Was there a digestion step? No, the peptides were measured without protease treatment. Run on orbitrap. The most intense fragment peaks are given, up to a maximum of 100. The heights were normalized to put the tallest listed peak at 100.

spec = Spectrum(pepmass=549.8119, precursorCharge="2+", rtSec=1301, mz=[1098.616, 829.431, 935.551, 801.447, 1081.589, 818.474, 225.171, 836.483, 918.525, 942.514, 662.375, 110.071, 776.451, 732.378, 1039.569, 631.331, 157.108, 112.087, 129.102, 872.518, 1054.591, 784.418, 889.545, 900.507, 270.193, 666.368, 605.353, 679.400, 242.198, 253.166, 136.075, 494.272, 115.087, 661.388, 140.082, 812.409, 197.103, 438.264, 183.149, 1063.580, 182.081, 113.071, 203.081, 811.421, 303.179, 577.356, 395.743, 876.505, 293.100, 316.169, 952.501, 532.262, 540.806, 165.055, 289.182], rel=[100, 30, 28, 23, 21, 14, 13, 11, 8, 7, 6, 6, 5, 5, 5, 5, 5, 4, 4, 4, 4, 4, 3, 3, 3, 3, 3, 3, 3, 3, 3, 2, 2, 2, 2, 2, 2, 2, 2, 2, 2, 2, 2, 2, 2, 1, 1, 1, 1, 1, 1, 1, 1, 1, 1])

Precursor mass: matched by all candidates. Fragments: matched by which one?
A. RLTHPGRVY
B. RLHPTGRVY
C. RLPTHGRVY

Answer: C, RLPTHGRVY. Ion types: b and y; matched: 9 for A, 9 for B and 12 for C.

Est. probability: 99%
Assignments:
immonium H: 110.071
immonium R-17: 112.087
immonium Y: 136.075
y_1: 182.081
a_2: 242.198
b_2-17: 253.166
b_2: 270.193
b_5^2: 303.179
y_5^2: 316.169
y_4: 494.272
precursor-18^2: 540.806
a_5: 577.356
b_5: 605.353
y_5: 631.331
b_6: 662.375
y_6: 732.378
b_7-17: 801.447
y_7-18: 811.421
y_7-17: 812.409
b_7: 818.474
y_7: 829.431
b_8-17: 900.507
y_8: 942.514
precursor: 1098.616